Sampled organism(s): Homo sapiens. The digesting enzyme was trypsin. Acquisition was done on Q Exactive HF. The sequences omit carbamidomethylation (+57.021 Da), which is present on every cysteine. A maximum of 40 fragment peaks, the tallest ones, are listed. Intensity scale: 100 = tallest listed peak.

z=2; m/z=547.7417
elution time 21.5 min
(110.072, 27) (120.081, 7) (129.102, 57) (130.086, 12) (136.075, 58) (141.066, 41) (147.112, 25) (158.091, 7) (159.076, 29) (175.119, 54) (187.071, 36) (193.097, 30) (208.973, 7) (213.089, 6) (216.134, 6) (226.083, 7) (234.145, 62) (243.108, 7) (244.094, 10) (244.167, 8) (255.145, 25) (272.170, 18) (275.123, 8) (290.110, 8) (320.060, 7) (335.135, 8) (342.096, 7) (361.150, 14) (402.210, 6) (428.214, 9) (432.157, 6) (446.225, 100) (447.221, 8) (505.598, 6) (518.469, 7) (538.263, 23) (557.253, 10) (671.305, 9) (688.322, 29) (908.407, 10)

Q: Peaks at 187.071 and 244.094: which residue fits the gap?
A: A difference of 57.023 is observed; it matches glycine (G), residue mass 57.021.

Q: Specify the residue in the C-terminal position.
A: K, that is, lysine.

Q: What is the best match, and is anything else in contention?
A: ADGYNQPDSK (0.99)

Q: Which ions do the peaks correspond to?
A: y1-H2O = 129.102, y1-NH3 = 130.086, Y immonium = 136.075, y1 = 147.112, a2 = 159.076, b2 = 187.071, int. PD = 213.089, y2-H2O = 216.134, b3-H2O = 226.083, y2 = 234.145, int. NQ = 243.108, b3 = 244.094, int. GYN = 335.135, y4-H2O = 428.214, y4 = 446.225, y5-NH3 = 557.253, y6-NH3 = 671.305, y6 = 688.322, y8 = 908.407

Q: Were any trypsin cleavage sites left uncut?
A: None were missed.

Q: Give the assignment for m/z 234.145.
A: The identity of the m/z 234.145 peak is y2: the last 2 residues (SK), charge 1+.

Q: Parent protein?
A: Heterogeneous nuclear ribonucleoprotein Q (SYNCRIP, O60506), residues 567 to 576 (other genes whose proteins hold it: 1).

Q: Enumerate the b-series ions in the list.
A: b2 and b3.